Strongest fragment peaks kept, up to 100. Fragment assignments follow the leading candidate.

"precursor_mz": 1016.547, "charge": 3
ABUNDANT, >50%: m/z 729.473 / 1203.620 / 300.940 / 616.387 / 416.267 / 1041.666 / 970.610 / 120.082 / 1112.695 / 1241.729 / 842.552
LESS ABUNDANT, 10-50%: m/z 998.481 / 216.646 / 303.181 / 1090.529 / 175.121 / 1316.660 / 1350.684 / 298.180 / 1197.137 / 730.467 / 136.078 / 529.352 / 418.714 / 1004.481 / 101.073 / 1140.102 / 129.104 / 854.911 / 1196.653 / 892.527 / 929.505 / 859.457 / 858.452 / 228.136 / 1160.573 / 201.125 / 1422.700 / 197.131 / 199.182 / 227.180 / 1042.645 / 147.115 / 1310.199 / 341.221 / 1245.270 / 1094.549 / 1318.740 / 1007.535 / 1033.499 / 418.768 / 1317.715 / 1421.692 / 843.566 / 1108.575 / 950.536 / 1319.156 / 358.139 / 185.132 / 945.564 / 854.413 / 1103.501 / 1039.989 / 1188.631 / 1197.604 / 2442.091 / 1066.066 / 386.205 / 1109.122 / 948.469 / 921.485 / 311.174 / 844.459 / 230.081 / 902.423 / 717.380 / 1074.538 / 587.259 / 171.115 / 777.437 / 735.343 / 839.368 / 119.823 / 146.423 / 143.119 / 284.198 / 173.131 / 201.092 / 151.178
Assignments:
175.121: y1
303.181: y2
416.267: y3
529.352: y4
616.387: y5
729.473: y6
842.552: y7
970.610: y8
1041.666: y9
1112.695: y10
1241.729: y11
227.180: b2
1033.499: b9
1090.529: b10
1203.620: b11
1350.684: b12
1421.692: b13
854.413: b16(2+)
1316.660: b25(2+)
1094.549: b21-H2O(2+)
199.182: a2
311.174: int(PNV)
358.139: int(AGND)
101.073: imm. Q
120.082: imm. F
854.911: b16(2+) M+1
1422.700: b13 M+1
Ranked matches:
1. LLDEHPNVDGIFAGNDVEAAQILSLIQR, probability 0.99
Modifications: none; Monoisotopic mass: 3046.5724 Da; Explained intensity: 47%; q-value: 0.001; Precursor neutral mass: 3046.619 Da

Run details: Digestion of the proteins employed trypsin. Tandem mass spectra were obtained on Q Exactive HF-X by means of HCD fragmentation.